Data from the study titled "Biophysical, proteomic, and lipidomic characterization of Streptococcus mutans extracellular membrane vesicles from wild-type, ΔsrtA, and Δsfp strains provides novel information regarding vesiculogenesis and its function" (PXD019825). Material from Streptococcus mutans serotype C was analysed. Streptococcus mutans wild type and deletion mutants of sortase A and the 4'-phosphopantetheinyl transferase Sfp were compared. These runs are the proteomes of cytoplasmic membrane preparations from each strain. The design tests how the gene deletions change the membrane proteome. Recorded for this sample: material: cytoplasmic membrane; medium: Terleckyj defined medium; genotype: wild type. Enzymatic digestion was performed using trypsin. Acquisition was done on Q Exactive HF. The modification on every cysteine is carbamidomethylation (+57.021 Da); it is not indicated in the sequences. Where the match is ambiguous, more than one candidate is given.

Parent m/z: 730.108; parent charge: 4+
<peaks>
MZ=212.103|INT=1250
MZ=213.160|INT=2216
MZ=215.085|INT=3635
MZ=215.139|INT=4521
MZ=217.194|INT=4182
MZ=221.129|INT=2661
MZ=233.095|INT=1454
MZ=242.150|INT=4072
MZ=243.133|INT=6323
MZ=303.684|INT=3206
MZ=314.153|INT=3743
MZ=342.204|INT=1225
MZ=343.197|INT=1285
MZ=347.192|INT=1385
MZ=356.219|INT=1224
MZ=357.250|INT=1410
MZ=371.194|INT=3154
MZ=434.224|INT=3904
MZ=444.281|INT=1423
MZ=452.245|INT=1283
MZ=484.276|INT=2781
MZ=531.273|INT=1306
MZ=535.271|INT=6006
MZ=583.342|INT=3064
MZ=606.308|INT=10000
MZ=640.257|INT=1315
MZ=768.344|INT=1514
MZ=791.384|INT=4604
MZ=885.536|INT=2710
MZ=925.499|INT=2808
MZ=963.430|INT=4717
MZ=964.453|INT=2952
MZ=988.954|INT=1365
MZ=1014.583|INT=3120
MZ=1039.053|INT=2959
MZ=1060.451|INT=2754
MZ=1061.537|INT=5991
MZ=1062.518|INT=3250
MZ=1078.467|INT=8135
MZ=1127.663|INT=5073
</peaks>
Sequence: GALELVIKPYDTYQTFDGDGQATSAEK
Probability correct: 90%
Close rivals: none found
Elemental formula: C129H197N31O46; Cleavages seen: 11 of 26; Protein match: Aminoacyltransferase FemA (IGS65_004445, A0AAX1K4X7); Taxon: Streptococcus mutans; Observed mass: 2916.403 Da; Stretches of unproven order: G1-L3, I7-F16, G18-D19, G20-Q21, A25-K27
Interpreted peaks: 213.16 [internal-LV], 215.14 [internal-LE-CO], 242.15 [b3], 243.13 [internal-LE], 342.20 [internal-ELV], 343.20 [a4], 347.19 [y3], 356.22 [internal-LEL], 371.19 [b4], 434.22 [y4], 484.28 [b5], 535.27 [y5], 583.34 [b6], 606.31 [y6], 640.26 [internal-PYDTY], 791.38 [y8], 963.43 [y10], 1060.45 [y11-H2O], 1078.47 [y11]